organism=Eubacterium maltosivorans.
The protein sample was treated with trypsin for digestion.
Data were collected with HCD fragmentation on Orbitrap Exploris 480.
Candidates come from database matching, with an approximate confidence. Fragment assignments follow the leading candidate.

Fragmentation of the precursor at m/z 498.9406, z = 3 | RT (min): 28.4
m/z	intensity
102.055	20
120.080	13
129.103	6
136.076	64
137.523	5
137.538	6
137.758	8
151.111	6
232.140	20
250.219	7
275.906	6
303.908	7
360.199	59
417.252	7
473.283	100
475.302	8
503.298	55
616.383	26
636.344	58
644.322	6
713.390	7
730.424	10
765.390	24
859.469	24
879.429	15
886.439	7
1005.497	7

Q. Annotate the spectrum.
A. y2 232.14, y3 360.20, y4 473.28, y5 636.34, y6 765.39, y7 879.43, b5 503.30, b6 616.38, b7 730.42, b8 859.47, b9-NH3 1005.50, a5 475.30, int(VGFI) 417.25, imm E 102.06, imm F 120.08, imm Y 136.08

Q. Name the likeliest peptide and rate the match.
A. KAVGFINEYLQGR [confident, 99%]

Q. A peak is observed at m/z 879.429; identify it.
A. That's y7 at m/z 879.429, in other words the last 7 residues (NEYLQGR), charge 1+.

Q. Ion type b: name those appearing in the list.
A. b5, b6, b7 and b8.

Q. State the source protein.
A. 4Fe-4S dicluster domain-containing protein (CPZ25_006590, A0A4P9C6H4), residues 491 to 503.